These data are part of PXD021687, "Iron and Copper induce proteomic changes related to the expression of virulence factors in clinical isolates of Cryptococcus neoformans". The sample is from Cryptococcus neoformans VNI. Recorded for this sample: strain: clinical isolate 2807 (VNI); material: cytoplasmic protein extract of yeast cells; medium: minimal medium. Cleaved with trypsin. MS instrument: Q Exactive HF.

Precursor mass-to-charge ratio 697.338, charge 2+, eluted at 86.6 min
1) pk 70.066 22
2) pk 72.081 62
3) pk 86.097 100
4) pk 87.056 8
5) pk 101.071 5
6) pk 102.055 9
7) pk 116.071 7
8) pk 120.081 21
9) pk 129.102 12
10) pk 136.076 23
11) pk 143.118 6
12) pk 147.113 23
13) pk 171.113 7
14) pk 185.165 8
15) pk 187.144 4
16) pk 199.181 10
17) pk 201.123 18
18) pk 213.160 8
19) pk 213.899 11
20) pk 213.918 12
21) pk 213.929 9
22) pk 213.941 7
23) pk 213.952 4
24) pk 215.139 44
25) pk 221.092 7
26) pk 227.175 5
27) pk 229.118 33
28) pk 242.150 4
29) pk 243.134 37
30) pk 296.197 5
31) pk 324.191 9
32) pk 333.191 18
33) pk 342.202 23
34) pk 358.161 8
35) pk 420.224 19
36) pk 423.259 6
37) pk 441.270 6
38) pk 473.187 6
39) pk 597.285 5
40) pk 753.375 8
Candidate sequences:
1) LEDDLM(+15.99)QLSWK, 99%
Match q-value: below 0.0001
Species: Cryptococcus neoformans
Measured neutral mass: 1392.661 Da
Order not shown by the fragments: L1-E2, L5-L8
Identified fragments:
147.113: y1
333.191: y2
420.224: y3
243.134: b2
358.161: b3
473.187: b4
129.102: y1-H2O
215.139: a2
86.097: L/I immonium
101.071: Q immonium
102.055: E immonium